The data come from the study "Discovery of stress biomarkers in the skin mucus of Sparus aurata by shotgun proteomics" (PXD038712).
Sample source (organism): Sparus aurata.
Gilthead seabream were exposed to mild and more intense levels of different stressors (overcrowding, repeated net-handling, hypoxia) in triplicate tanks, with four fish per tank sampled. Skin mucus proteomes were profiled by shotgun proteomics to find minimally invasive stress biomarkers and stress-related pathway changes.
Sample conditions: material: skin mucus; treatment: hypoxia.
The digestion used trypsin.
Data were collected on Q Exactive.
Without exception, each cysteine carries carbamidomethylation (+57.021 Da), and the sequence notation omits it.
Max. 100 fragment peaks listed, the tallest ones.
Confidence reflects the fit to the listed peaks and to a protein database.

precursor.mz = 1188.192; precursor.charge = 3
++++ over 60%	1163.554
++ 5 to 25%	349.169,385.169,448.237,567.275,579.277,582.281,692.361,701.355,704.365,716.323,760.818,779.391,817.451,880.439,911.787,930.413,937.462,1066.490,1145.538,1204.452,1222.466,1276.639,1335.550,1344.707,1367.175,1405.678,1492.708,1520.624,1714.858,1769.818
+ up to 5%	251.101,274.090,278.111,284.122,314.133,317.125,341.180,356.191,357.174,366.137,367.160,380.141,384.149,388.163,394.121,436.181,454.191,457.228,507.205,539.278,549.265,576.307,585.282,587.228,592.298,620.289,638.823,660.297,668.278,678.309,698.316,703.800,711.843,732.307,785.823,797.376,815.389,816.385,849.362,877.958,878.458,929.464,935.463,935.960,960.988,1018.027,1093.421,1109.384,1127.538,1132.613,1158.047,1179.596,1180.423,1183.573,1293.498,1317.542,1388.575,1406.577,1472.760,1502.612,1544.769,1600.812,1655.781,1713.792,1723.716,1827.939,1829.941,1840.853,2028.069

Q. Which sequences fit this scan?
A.
1) LIDDYGGDDEELAGGMAAGGYSELPEGTSIMVDSK - 99%

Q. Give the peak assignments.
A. 349.169 is y3 | 448.237 is y4 | 579.277 is y5 | 692.361 is y6 | 779.391 is y7 | 880.439 is y8 | 937.462 is y9 | 1163.554 is y11 | 582.281 is y11++ | 1276.639 is y12 | 638.823 is y12++ | 1405.678 is y13 | 1492.708 is y14 | 1655.781 is y15 | 1769.818 is y17 | 1840.853 is y18 | 457.228 is b4 | 620.289 is b5 | 849.362 is b8 | 1093.421 is b10 | 1222.466 is b11 | 1335.550 is b12 | 1406.577 is b13 | 1520.624 is b15 | 1145.538 is y11-H2O | 716.323 is b7-H2O | 1204.452 is b11-H2O | 1317.542 is b12-H2O | 1388.575 is b13-H2O | 1502.612 is b15-H2O | 592.298 is a5 | 251.101 is internal-YS | 278.111 is internal-YGG | 284.122 is internal-PEG | 317.125 is internal-AGGM | 380.141 is internal-YSE | 385.169 is internal-PEGT | 394.121 is internal-DDY | 507.205 is internal-IDDY | 585.282 is internal-PEGTSI